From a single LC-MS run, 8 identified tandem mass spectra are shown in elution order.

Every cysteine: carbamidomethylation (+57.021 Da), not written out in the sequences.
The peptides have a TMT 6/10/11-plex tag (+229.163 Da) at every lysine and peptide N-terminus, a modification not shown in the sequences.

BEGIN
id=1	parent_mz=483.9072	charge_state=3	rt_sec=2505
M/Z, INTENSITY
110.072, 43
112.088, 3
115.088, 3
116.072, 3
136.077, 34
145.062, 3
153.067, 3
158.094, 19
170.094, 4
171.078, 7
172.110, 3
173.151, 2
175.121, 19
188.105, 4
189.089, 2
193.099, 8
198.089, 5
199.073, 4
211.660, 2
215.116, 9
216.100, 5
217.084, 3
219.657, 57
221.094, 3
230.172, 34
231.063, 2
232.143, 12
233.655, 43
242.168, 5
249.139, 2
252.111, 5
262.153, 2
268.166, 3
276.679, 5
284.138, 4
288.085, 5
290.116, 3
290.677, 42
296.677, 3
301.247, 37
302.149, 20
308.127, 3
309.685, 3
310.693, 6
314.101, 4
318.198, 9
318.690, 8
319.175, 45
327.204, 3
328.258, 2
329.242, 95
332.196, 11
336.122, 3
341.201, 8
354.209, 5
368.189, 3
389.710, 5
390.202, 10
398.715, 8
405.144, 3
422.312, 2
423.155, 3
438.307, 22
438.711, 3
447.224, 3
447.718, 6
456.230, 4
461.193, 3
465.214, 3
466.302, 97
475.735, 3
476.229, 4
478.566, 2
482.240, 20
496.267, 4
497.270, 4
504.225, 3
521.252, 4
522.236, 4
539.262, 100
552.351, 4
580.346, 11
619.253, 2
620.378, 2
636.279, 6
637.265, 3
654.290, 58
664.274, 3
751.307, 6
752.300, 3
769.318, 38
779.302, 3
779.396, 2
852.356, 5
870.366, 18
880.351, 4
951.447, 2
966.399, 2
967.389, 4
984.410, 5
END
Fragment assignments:
y1 175.121
y2 232.143
y3 319.175
y4 482.240
y5 539.262
y6 654.290
y7 769.318
y8 870.366
y9 984.410
b1 329.242
b2 466.302
b2(2+) 233.655
b3 580.346
b3(2+) 290.677
b4(2+) 341.201
b5(2+) 398.715
b6(2+) 456.230
y1-17 158.094
y2-17 215.116
y3-17 302.149
y4-17 465.214
y5-18 521.252
y5-17 522.236
y6-18 636.279
y6-17 637.265
y7-18 751.307
y8-18 852.356
y9-18 966.399
y9-17 967.389
b4-18(2+) 332.196
b5-17 779.396
b5-18(2+) 389.710
b5-17(2+) 390.202
b6-18(2+) 447.224
b6-17(2+) 447.718
b7-17 951.447
b7-18(2+) 475.735
b7-17(2+) 476.229
a1 301.247
a2 438.307
a3 552.351
int. SG 145.062
int. NT-28 188.105
int. TD-28 189.089
int. GY-28 193.099
int. NT-18 198.089
int. TD-18 199.073
int. NT 216.100
int. TD 217.084
int. GY 221.094
int. DD 231.063
int. HN 252.111
int. DDG 288.085
int. GYS-18 290.116
int. GYS 308.127
int. DGY 336.122
int. DGYS 423.155
immonium H 110.072
immonium R-17 112.088
immonium Y 136.077
intact tag 230.172
Proposed sequence: VHNTDDGYSGR
Confidence: confident
Runners-up: none

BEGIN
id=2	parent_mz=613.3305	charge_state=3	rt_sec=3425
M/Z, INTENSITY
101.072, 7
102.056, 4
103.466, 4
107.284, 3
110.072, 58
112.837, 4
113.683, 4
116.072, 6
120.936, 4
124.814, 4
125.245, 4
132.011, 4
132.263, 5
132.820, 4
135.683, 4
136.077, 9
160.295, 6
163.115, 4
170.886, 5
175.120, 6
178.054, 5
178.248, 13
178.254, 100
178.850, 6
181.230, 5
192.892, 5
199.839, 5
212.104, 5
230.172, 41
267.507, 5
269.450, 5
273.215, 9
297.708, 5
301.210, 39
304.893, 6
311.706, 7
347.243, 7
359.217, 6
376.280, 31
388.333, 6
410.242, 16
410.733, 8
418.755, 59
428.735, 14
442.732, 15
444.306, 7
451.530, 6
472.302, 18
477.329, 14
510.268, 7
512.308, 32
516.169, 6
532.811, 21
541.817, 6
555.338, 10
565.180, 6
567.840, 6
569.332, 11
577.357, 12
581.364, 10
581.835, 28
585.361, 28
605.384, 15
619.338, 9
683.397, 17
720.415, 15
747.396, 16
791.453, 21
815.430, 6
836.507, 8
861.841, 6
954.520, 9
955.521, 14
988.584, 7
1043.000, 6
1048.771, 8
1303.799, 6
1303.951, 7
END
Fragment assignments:
y1 376.280
y2 477.329
y3 605.384
y4 720.415
y5 791.453
y6 954.520
b1 359.217
b2 472.302
b3 619.338
b4 747.396
b5(2+) 442.732
b3-64 555.338
b4-64 683.397
a2 444.306
immonium Q 101.072
immonium E 102.056
immonium H 110.072
immonium Y 136.077
intact tag 230.172
Proposed sequence: EIM(ox)QHYADQTK
Confidence: confident
Runners-up: none

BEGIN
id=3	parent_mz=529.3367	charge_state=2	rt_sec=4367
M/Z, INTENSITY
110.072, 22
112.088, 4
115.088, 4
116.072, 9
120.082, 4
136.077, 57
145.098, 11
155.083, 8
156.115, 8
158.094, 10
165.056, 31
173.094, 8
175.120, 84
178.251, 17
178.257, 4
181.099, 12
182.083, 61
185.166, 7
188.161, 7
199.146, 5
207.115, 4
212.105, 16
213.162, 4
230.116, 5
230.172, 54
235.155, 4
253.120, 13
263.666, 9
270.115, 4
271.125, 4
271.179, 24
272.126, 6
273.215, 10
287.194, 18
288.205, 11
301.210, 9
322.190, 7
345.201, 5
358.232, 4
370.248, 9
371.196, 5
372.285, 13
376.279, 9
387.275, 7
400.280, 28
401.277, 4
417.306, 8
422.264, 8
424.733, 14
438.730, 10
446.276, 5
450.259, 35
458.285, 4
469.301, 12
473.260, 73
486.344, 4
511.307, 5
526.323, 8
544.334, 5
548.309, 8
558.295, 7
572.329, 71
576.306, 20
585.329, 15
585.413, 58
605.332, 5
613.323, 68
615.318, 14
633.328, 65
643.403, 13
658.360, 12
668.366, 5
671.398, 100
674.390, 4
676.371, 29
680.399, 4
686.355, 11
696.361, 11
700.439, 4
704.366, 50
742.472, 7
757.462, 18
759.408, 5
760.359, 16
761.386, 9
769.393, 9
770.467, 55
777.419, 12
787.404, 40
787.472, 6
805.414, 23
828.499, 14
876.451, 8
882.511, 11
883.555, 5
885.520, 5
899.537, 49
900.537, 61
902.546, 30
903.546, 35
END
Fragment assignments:
y1 175.120
y2 288.205
y3 387.275
y4 486.344
y5 585.413
y6 700.439
y7 757.462
b1 301.210
b2 358.232
b3 473.260
b4 572.329
b5 671.398
b6 770.467
b7 883.555
y1-17 158.094
y2-17 271.179
y3-17 370.248
a1 273.215
a4 544.334
a5 643.403
a6 742.472
int. GDV 272.126
int. GDVV 371.196
immonium R-17 112.088
intact tag 230.172
Proposed sequence: AGDVVVIR
Confidence: confident
Runners-up: none

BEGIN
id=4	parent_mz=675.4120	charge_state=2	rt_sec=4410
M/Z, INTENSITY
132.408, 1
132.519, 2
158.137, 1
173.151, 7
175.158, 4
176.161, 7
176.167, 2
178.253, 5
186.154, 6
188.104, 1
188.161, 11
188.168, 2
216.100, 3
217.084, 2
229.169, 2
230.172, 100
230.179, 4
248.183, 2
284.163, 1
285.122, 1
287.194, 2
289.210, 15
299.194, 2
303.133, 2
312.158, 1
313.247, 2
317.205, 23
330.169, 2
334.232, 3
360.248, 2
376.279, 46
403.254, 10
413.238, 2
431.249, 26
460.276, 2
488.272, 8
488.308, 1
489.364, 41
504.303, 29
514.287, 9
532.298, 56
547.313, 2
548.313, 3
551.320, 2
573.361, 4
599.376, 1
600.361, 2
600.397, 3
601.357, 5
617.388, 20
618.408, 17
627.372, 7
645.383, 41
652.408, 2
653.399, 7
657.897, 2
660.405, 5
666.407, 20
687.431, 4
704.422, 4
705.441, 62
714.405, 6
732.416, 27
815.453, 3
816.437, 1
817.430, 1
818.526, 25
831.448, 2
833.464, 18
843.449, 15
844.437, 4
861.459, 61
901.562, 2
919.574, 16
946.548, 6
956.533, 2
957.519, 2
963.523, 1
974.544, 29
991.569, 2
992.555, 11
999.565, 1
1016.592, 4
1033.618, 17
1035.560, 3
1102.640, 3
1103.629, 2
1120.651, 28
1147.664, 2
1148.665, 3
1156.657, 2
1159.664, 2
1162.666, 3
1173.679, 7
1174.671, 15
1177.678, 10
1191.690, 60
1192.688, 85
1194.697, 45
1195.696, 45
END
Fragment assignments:
y1 376.279
y2 489.364
y3 618.408
y4 705.441
y5 818.526
y6 919.574
y7 1033.618
b1 317.205
b2 431.249
b3 532.298
b4 645.383
b5 732.416
b6 861.459
b7 974.544
y3-18 600.397
y4-18 687.431
y6-18 901.562
y7-17 1016.592
b2-18 413.238
b3-18 514.287
b4-18 627.372
b5-18 714.405
b6-18 843.449
b6-17 844.437
b7-18 956.533
b7-17 957.519
a1 289.210
a2 403.254
a3 504.303
a4 617.388
a5 704.422
a6 833.464
a7 946.548
p-18(2+) 666.407
int. NT-28 188.104
int. NT 216.100
int. SE 217.084
int. ISE-18 312.158
int. ISE 330.169
intact tag 230.172
Proposed sequence: SNTISELK
Confidence: confident
Runners-up: none

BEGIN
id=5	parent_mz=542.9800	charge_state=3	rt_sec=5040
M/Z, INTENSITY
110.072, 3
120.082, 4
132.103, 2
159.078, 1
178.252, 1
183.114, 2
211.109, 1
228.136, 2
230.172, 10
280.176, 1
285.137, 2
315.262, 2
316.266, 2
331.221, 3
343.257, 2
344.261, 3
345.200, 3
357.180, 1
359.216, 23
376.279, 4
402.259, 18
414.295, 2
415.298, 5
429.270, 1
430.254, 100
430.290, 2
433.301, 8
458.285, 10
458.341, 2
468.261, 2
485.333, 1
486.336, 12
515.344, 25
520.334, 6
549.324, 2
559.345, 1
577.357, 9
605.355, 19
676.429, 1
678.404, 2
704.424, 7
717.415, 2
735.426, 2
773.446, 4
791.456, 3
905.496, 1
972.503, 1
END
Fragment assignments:
y1 376.279
y2 433.301
y3 520.334
y4 577.357
y5 678.404
y6 735.426
b1 345.200
b2 458.285
b3 605.355
b4 704.424
b5 791.456
y4-18 559.345
y4-18(2+) 280.176
y6-18 717.415
y8-18 905.496
b5-18 773.446
a2 430.290
a4 676.429
immonium F 120.082
intact tag 230.172
Proposed sequence: DLFVSTGTGSGK
Confidence: confident
Runners-up: none

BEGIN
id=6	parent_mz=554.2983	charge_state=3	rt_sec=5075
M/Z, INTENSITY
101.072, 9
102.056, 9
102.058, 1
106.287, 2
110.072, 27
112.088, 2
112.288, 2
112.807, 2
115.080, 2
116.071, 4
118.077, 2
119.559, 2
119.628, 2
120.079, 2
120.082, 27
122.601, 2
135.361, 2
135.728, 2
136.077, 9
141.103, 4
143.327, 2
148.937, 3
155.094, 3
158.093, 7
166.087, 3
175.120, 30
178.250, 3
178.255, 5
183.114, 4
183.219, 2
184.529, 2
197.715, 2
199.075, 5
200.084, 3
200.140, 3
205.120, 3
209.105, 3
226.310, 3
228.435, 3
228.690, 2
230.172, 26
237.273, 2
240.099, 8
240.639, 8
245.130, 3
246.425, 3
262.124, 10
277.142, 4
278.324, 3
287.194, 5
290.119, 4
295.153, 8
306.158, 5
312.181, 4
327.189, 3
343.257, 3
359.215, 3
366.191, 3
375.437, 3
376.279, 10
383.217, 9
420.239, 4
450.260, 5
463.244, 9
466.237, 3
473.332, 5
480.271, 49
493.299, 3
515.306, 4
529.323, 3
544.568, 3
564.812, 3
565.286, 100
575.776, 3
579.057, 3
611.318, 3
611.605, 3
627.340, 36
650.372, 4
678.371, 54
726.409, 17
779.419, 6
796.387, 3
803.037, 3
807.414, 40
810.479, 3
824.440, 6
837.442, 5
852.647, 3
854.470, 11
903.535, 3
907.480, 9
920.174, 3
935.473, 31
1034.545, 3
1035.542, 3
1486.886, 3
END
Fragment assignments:
y1 175.120
y2 312.181
y3 383.217
y4 480.271
y4(2+) 240.639
y5 627.340
y6 726.409
y7 854.470
b1 287.194
b2 450.260
b3 565.286
b4 678.371
b5 807.414
b6 935.473
b7 1034.545
y1-17 158.093
y2-17 295.153
y3-17 366.191
y4-17 463.244
y7-17 837.442
a4 650.372
a5 779.419
a6 907.480
int. AH 209.105
int. FP 245.130
int. PAH 306.158
immonium Q 101.072
immonium E 102.056
immonium H 110.072
immonium R-17 112.088
immonium F 120.082
immonium Y 136.077
intact tag 230.172
b7 M+1 1035.542
Proposed sequence: GYDIEQVFPAHR
Confidence: confident
Runners-up: none

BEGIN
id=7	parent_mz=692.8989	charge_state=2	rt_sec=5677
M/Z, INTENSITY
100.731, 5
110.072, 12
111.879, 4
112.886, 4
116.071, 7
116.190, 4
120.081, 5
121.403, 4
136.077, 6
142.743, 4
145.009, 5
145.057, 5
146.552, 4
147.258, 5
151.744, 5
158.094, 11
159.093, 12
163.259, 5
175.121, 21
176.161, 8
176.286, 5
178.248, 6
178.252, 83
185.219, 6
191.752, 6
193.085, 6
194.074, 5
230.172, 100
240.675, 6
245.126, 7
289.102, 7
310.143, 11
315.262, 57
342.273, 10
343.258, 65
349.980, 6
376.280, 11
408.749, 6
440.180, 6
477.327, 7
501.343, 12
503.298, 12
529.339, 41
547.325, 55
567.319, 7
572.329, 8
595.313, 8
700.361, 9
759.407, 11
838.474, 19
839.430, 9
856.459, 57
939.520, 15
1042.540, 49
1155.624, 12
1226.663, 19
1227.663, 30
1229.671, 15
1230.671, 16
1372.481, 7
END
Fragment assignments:
y1 175.121
y5 547.325
y7 759.407
y8 856.459
y9 1042.540
b1 343.258
b2 529.339
b5 838.474
b6 939.520
y1-17 158.094
y2-17 245.126
y8-17 839.430
a1 315.262
a2 501.343
int. PPD 310.143
int. PPDTLA 595.313
immonium W 159.093
intact tag 230.172
Proposed sequence: IWPPDTLASR
Confidence: confident
Runners-up: none

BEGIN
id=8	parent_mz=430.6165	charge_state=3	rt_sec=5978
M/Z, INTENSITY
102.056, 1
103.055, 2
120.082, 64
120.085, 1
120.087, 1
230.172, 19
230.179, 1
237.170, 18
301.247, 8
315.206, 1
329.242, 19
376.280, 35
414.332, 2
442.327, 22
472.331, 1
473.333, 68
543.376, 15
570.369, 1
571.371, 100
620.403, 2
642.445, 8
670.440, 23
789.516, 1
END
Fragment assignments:
y1 376.280
y2 473.333
y2(2+) 237.170
y3 620.403
b1 329.242
b2 442.327
b3 571.371
b4 670.440
a1 301.247
a2 414.332
a3 543.376
a4 642.445
immonium E 102.056
immonium F 120.082
intact tag 230.172
Proposed sequence: VLEVFPK
Confidence: confident
Runners-up: none

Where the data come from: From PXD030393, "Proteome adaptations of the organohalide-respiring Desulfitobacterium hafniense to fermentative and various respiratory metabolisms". Sample: Desulfitobacterium hafniense DCB-2. Recorded for this sample: strain: DCB-2; material: cells; extract: OFF-Gel peptide fraction; fraction: 04. The protease used was trypsin. Mass spectrometer Orbitrap Fusion Lumos, fragmentation HCD.